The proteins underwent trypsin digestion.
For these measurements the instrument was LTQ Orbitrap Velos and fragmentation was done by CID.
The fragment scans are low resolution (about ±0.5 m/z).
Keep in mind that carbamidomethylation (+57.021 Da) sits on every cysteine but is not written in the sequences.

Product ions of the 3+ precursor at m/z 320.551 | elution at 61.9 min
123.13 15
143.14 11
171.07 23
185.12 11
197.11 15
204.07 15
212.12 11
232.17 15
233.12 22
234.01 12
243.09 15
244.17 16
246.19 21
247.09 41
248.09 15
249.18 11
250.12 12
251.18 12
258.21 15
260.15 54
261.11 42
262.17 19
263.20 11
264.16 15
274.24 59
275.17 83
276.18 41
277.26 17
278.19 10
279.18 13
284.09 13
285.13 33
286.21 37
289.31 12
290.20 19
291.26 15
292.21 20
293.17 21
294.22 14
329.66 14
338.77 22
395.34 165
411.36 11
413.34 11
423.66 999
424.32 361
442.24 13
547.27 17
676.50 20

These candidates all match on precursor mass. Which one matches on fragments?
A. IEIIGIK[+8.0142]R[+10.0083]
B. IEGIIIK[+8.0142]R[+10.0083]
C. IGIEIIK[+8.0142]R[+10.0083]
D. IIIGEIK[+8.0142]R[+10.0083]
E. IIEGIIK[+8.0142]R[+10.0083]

IGIEIIK[+8.0142]R[+10.0083], labeled C. Per candidate, the matched b and y ions number 4 for A, 6 for B, 10 for C, 2 for D and 5 for E.

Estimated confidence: 0.99
Assigned peaks:
423.66	y7 2+
395.34	y6 2+
274.24	y4 2+
171.07	b2
338.77	y5 2+